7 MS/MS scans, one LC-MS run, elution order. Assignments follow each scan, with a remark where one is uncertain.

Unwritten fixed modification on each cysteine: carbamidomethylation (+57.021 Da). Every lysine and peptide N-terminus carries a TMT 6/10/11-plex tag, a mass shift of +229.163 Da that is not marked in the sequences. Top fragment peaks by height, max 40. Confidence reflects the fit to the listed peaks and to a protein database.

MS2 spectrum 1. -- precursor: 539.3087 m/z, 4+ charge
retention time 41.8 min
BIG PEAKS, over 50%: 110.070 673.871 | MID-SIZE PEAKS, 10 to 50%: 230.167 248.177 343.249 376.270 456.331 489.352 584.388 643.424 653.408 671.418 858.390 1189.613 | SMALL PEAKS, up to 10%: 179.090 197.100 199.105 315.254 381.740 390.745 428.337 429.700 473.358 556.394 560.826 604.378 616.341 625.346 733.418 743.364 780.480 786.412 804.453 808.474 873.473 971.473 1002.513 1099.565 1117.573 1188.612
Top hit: no peptide assigned
Precursor neutral mass: 2153.206 Da

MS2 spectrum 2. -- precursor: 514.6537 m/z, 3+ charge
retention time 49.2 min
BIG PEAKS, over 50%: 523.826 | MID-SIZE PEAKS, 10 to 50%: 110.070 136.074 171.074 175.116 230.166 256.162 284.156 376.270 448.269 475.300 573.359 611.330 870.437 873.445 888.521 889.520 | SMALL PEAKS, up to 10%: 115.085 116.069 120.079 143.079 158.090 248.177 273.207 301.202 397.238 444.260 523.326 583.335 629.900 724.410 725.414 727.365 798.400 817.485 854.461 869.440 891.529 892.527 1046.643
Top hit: unidentified
Precursor neutral mass: 1540.939 Da

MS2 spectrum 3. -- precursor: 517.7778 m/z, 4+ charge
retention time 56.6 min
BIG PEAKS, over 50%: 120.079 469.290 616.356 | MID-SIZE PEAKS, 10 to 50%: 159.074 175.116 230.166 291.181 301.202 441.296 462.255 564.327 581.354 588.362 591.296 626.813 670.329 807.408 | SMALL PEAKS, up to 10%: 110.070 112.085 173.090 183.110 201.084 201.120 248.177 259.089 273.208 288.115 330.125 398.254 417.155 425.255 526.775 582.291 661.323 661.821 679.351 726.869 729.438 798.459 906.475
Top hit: unassigned
Precursor neutral mass: 2067.082 Da

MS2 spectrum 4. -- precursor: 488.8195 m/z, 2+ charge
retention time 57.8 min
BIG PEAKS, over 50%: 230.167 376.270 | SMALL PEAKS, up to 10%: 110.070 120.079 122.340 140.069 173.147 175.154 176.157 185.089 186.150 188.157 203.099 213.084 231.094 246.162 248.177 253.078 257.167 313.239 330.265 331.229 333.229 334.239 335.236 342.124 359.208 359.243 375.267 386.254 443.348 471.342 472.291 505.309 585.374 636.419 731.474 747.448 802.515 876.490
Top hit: no peptide assigned
Precursor neutral mass: 975.624 Da

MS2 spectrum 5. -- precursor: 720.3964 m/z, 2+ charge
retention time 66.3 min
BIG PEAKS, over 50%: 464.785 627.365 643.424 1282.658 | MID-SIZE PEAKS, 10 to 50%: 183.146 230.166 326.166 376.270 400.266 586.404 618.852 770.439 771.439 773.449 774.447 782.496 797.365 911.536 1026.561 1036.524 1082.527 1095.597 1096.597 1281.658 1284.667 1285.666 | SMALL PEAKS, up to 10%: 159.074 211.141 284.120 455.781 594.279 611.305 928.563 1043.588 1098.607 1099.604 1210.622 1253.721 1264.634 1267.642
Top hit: unidentified
Precursor neutral mass: 1438.778 Da

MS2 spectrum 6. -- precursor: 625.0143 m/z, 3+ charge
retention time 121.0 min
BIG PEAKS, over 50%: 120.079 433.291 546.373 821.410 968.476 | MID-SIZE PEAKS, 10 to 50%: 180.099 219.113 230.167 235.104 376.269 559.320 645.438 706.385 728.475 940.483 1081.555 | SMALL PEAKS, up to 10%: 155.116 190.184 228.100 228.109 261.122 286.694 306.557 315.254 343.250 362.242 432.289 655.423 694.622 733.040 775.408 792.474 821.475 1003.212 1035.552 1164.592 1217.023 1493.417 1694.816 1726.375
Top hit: no confident match
Precursor neutral mass: 1872.021 Da

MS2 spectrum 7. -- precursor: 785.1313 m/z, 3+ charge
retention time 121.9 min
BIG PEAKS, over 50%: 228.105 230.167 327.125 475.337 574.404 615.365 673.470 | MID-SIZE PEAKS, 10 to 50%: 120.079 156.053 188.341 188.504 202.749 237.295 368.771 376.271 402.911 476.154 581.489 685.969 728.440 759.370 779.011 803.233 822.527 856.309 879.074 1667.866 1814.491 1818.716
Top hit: unknown
Precursor neutral mass: 2352.372 Da

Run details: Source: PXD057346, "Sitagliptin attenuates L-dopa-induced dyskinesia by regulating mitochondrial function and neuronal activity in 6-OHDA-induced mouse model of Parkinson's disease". Biological source: Mus musculus. Recorded for this sample: run type: fraction series; material: striatum; mixed conditions: vehicle + L-dopa and sitagliptin + L-dopa; fraction: fraction 01. Protease used: trypsin. These are HCD spectra acquired on Orbitrap Exploris 240.